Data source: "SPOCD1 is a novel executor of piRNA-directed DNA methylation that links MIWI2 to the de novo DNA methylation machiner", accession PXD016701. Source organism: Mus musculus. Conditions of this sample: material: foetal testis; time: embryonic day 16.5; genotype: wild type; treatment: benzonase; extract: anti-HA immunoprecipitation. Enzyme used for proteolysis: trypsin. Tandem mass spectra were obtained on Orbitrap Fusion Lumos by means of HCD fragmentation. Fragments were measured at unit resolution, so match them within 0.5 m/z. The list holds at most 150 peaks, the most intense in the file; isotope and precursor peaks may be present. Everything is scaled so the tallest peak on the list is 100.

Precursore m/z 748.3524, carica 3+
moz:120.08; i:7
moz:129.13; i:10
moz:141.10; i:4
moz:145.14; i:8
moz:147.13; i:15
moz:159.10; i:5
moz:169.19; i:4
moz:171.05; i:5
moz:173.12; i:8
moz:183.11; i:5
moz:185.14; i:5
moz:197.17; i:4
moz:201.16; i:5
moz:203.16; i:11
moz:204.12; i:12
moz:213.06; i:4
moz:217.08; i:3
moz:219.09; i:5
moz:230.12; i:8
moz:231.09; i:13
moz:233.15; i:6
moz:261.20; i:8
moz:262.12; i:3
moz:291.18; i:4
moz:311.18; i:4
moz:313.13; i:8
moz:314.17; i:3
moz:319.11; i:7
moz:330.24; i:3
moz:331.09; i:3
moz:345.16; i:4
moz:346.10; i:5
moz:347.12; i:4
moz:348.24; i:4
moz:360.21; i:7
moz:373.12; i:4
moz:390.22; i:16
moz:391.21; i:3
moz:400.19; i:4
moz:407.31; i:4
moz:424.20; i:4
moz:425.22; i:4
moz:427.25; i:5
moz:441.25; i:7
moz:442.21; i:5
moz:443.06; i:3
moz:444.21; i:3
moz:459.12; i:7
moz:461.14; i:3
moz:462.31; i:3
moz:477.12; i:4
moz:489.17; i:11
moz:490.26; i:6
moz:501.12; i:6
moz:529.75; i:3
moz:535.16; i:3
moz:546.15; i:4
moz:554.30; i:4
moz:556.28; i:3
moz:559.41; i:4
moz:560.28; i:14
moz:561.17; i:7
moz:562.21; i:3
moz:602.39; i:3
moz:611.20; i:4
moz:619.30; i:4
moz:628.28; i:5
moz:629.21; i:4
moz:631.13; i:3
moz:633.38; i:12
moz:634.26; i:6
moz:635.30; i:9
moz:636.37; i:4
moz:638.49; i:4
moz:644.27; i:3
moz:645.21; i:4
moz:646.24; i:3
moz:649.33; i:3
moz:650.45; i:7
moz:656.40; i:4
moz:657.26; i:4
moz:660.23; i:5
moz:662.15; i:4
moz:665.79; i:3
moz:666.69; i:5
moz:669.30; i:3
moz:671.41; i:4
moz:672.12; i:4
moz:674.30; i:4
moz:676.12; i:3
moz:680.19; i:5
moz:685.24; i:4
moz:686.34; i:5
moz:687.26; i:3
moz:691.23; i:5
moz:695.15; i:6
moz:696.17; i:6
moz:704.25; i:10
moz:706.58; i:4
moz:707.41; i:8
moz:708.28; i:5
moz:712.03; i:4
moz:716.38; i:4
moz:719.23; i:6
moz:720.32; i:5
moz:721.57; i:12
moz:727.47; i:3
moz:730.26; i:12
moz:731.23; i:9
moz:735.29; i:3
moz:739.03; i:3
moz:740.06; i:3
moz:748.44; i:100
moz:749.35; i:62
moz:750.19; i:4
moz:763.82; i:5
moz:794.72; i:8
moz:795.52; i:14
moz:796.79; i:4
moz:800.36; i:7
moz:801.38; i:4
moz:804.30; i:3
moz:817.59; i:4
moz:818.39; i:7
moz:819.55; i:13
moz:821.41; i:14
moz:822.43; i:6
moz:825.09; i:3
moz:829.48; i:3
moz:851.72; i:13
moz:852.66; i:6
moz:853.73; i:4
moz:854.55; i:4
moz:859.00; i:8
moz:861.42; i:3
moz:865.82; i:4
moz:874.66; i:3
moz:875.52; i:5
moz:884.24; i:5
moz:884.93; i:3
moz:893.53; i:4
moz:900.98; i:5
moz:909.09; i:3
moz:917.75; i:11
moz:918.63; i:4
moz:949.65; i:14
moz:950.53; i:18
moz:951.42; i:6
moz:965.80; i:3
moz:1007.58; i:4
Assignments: y1 +K (147.13); y2 +G (204.12); y3 +N[+0.9840] (319.11); y4 +A (390.22); y5 +V (489.17); y6 +A (560.28); y7 +F (707.41); y8 +N (821.41); y9 +E (950.53); y19^2 (1007.58); b2 +TA (173.12); b3 +G (230.12); b4 +T (331.09); b6 +QP (556.28); b8 +YV (818.39); b9 +G (875.52); b14^2 (712.03); y1-H2O (129.13); a2 (145.14); imm F (120.08); y4 isotope (391.21); y8 isotope (822.43); y9 isotope (951.42)
Rank 1: TAGTQPYVGTDTTENFAVAN[+0.9840]GK
ID confidence: confident, 99%
PTMs: deamidation on N20
Chemical formula: C96H147N25O37
Monoisotopic mass: 2242.0390 Da
Precursor error: -1.6 ppm
Share of listed intensity explained: 20%
Taxon: Mus musculus
Stretches of unproven order: T1-A2, Q5-P6, Y7-V8, T10-T13